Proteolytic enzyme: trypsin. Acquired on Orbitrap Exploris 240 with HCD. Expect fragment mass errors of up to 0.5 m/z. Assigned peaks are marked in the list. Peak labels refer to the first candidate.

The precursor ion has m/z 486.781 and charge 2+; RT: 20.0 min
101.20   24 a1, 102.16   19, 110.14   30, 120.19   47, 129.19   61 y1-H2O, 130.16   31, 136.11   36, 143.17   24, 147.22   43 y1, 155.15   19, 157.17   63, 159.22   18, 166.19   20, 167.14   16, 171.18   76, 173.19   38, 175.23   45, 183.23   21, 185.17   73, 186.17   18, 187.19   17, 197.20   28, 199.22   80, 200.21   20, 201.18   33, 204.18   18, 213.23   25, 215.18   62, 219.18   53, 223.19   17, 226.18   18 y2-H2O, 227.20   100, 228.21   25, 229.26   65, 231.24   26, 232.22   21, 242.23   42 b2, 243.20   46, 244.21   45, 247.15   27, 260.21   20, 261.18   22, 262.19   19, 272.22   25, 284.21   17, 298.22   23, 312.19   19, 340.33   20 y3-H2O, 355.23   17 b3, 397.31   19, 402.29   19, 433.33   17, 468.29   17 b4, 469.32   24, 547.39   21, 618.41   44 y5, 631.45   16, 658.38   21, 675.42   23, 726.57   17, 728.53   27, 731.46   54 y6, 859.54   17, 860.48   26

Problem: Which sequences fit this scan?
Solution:
- QLIIM[+15.9949]NPK - fairly confident, 95%

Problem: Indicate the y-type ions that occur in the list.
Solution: y1, y5 and y6.

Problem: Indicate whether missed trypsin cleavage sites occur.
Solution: Zero missed sites.

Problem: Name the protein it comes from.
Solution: non-specific serine/threonine protein kinase (LOC409821, A0A7M7KXL5), residues 2329 to 2336.

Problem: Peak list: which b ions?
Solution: b2, b3 and b4.